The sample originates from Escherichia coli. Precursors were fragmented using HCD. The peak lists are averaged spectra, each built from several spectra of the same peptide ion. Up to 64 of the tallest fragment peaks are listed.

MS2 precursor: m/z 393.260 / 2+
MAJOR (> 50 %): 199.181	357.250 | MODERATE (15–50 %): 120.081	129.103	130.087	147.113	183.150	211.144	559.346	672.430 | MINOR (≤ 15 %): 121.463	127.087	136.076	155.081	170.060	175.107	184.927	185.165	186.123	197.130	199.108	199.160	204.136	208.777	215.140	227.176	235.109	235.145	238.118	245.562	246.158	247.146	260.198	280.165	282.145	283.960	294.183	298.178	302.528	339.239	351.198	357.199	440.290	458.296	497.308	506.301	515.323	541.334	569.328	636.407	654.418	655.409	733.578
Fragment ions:
m/z 147.113: y1 +K
m/z 260.198: y2 +I
m/z 357.250: y3 +P
m/z 458.296: y4 +T
m/z 559.346: y5 +T
m/z 672.430: y6 +L
m/z 227.176: b2 +IL
m/z 129.103: y1-18
m/z 130.087: y1-17
m/z 339.239: y3-18
m/z 440.290: y4-18
m/z 541.334: y5-18
m/z 654.418: y6-18
m/z 655.409: y6-17
m/z 199.181: a2
m/z 183.150: PI-28 internal
m/z 197.130: LT-18 internal
m/z 199.108: TP internal
m/z 211.144: PI internal
m/z 215.140: LT internal
Best match: ILTTPIK [0.99]
Theoretical neutral mass: 784.5058 Da | Intensity explained: 75% | Order taken from the database: none